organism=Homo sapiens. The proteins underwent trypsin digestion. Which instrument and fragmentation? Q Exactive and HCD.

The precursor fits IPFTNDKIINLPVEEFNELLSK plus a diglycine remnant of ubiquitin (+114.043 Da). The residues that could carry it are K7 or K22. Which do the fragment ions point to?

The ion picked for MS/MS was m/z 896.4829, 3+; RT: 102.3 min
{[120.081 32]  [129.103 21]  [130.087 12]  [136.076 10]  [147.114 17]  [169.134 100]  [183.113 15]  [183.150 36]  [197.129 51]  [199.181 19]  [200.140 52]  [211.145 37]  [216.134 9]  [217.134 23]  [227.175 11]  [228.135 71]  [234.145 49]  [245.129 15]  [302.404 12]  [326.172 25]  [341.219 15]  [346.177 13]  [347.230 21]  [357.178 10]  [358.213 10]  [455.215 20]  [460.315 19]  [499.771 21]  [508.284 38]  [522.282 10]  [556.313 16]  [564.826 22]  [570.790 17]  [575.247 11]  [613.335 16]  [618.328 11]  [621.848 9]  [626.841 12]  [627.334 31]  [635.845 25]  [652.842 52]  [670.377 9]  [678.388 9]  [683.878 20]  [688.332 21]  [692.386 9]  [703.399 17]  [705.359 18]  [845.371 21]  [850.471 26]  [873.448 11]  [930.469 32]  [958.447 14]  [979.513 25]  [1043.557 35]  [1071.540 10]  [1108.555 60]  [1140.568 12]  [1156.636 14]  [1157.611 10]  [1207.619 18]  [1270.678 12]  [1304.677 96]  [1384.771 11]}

The evidence from y11²⁺ at 652.842, y9 at 1108.555 and y11 at 1304.677 fits K7 and not K22. Modified at K7: IPFTNDK(gg)IINLPVEEFNELLSK.

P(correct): 0.99
Peak assignments:
m/z 120.081: immonium F
m/z 129.103: y1-H2O
m/z 130.087: y1-NH3
m/z 147.114: y1
m/z 169.134: int PV-CO
m/z 183.150: a2
m/z 197.129: int PV
m/z 199.181: int II-CO
m/z 200.140: int IN-CO
m/z 211.145: b2
m/z 216.134: y2-H2O
m/z 217.134: int PF-CO
m/z 227.175: int II
m/z 228.135: int IN
m/z 234.145: y2
m/z 245.129: int PF
m/z 326.172: int PVE
m/z 341.219: int IIN
m/z 346.177: int PFT
m/z 347.230: y3
m/z 357.178: int NEL
m/z 358.213: b3
m/z 455.215: int PVEE
m/z 460.315: y4
m/z 522.282: b8²⁺
m/z 575.247: int PFTND
m/z 626.841: b10-H2O²⁺
m/z 627.334: b10-NH3²⁺
m/z 635.845: b10²⁺
m/z 652.842: y11²⁺
m/z 683.878: b11-NH3²⁺
m/z 688.332: b6
m/z 692.386: b11²⁺
m/z 703.399: y6
m/z 850.471: y7
m/z 930.469: b7
m/z 979.513: y8
m/z 1043.557: b8
m/z 1108.555: y9
m/z 1156.636: b9
m/z 1207.619: y10
m/z 1270.678: b10
m/z 1304.677: y11